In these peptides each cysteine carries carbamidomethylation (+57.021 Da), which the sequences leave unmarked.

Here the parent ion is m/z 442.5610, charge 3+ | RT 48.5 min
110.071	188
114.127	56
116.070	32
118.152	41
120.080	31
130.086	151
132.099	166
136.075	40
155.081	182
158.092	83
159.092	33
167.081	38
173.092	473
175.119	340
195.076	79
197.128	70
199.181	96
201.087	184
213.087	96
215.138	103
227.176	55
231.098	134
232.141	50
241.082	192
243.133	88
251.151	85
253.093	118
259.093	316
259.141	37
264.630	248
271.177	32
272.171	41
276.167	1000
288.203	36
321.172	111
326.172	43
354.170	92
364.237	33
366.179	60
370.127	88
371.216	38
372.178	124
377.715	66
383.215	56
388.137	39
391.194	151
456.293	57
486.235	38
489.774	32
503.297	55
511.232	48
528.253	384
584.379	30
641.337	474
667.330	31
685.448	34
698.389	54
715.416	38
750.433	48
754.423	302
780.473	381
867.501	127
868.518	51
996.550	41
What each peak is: 175.12: y1 +R; 276.17: y2 +T; 391.19: y3 +D; 528.25: y4 +H; 264.63: y4^2; 641.34: y5 +L; 321.17: y5^2; 754.42: y6 +L; 377.72: y6^2; 867.50: y7 +L; 996.55: y8 +E; 201.09: b2 +AE; 158.09: y1-NH3; 259.14: y2-NH3; 489.77: y8-H2O^2; 667.33: b6-H2O; 173.09: a2; 199.18: int(LL-CO); 215.14: int(EL-CO); 227.18: int(LL); 231.10: int(EE-CO); 241.08: int(EE-H2O); 243.13: int(EL); 251.15: int(LH); 253.09: int(HD); 259.09: int(EE); 364.24: int(LLH); 366.18: int(LHD); 370.13: int(EEE-H2O); 372.18: int(EEL); 388.14: int(EEE); 110.07: H immonium
What it could be:
#1 AEEELLLHDTR: very high
Mods: none; Calculated mass: 1324.6623 Da; Bond coverage: 9 of 10; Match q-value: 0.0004; Source protein: Protein phosphatase 1 regulatory subunit 12C (Ppp1r12c, Q3UMT1); Protein positions: 204-214; Species: Mus musculus; Measured neutral mass: 1324.661 Da

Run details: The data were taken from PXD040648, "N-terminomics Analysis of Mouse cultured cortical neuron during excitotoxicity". The analysed material came from Mus musculus. The study asks which neuronal proteins are proteolytically processed during glutamate-induced excitotoxicity, using N-terminomics (TAILS) on cultured mouse cortical neurons. Untreated neurons and neurons treated with 100 µM glutamate, with or without 20 µM calpeptin, for 30 or 240 min were differentially dimethyl-labelled and combined 1:1, in three biological replicates. These runs appear to be fractions of a calpeptin plus glutamate, 240 min, replicate 3 mix. Sample details: strain: C57BL/6; material: primary cortical neurons (embryonic, 7 days in vitro); medium: neurobasal medium with B27; extract: N-terminal peptide enrichment (TAILS); fraction: fraction 1. Protease used: trypsin. Instrument: LTQ Orbitrap (fragmentation by HCD).